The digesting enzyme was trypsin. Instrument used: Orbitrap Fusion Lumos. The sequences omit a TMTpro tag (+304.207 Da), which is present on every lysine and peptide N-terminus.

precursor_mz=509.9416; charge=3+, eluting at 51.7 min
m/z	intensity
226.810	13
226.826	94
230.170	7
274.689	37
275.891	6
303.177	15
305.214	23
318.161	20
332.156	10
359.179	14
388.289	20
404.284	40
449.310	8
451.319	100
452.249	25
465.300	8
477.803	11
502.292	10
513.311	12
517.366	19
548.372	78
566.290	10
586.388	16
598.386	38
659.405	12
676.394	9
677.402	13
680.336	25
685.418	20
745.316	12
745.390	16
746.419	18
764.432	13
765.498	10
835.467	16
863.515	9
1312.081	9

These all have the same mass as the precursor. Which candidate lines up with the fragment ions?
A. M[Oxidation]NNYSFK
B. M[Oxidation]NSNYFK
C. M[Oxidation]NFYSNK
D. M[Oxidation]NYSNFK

Which one? A, M[Oxidation]NNYSFK.

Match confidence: 99%
Ions assigned:
- intact tag, 305.214
- y1, 451.319
- b1, 452.249
- b2-CH4SO, 502.292
- b2, 566.290
- y2, 598.386
- b3, 680.336
- y3, 685.418